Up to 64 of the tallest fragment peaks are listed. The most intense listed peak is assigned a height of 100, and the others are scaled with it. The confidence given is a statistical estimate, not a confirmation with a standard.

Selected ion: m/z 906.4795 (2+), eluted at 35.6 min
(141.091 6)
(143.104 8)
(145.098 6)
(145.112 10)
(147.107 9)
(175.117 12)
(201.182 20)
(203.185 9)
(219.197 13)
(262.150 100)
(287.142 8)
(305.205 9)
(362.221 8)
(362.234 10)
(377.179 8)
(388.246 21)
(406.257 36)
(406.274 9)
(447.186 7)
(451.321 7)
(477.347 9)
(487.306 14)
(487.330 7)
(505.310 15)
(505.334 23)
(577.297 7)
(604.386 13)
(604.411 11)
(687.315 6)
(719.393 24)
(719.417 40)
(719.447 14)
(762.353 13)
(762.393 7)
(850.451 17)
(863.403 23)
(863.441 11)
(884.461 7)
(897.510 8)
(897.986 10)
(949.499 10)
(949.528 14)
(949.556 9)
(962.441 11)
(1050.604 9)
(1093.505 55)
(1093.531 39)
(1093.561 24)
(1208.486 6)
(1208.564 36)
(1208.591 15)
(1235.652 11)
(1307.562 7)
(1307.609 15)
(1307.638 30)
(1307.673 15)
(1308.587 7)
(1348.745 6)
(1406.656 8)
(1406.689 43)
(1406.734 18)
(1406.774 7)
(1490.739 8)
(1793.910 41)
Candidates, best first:
#1 [+304.2054]-TVVDMVTGQLSDSR (confidence 99%)
Modifications: an iTRAQ 8-plex tag on the N-terminus
Mass error: +2.4 ppm
Share of listed intensity explained: 43%
Bond coverage: 11 of 13
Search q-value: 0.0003
Protein: Splicing factor 3B subunit (Ahy_A09g041801, A0A445BDU9)
Location: 672-685
Organism: Arachis hypogaea
Precursor neutral mass: 1810.944 Da
Labelled peaks: {"y1": 175.117, "y2": 262.150, "y3": 377.179, "b1": 406.257, "y4-NH3": 447.186, "b2": 505.334, "y5": 577.297, "b3": 604.386, "b4": 719.417, "b5": 850.451, "b6": 949.528, "y10": 1093.531, "y11": 1208.564, "b9": 1235.652, "y12": 1307.638, "b10": 1348.745, "y13": 1406.689}

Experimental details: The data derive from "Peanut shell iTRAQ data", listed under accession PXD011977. Source species: Arachis hypogaea. Sample details: run type: fraction series; material: shell; extract: high-pH reversed-phase peptide fraction; itraq channels: mixed treatment conditions. Proteins were subjected to digestion with trypsin. Instrument for these spectra: TripleTOF 5600.